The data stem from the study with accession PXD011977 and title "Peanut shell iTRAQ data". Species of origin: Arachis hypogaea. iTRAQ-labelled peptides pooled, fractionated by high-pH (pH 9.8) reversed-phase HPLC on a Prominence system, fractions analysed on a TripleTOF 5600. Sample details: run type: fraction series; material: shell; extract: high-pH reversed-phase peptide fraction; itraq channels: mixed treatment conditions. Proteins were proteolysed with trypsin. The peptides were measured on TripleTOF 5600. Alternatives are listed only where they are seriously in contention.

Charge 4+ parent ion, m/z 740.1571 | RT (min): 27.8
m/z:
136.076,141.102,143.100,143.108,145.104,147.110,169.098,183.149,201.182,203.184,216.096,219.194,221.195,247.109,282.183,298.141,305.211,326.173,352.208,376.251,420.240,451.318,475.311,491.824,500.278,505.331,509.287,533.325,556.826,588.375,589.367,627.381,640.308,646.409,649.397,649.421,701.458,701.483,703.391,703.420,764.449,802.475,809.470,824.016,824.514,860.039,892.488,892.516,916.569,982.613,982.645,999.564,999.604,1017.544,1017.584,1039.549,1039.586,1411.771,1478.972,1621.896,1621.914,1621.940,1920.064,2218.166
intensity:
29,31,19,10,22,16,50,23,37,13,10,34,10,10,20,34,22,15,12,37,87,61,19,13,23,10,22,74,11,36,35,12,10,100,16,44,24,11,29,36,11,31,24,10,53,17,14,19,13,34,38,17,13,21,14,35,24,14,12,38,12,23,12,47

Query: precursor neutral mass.
It is 2956.599 Da, since (m/z − 1.00728) × 4 gives that value.

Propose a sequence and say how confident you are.
[iTRAQ8plex]-DIIYTEPAEPLDGEQPAILHK[iTRAQ8plex] [0.99]

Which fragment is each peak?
{"451.318": "y1", "588.375": "y2", "701.458": "y3", "982.645": "y6", "491.824": "y6++", "1411.771": "y10", "1621.914": "y12", "420.240": "b1", "533.325": "b2", "646.409": "b3", "809.470": "b4", "1039.549": "b6", "802.475": "y12-H2O++", "892.516": "b5-H2O", "505.331": "a2", "282.183": "int. PAI", "298.141": "int. EPA", "326.173": "int. PLD", "136.076": "imm(Y)", "305.211": "intact tag"}

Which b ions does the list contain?
b1, b2, b3, b4 and b6.

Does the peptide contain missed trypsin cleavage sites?
No site was missed.

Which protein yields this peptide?
Probable glutamyl endopeptidase, chloroplastic (Ahy_A06g027117, A0A445CMP0), residues 495 to 515.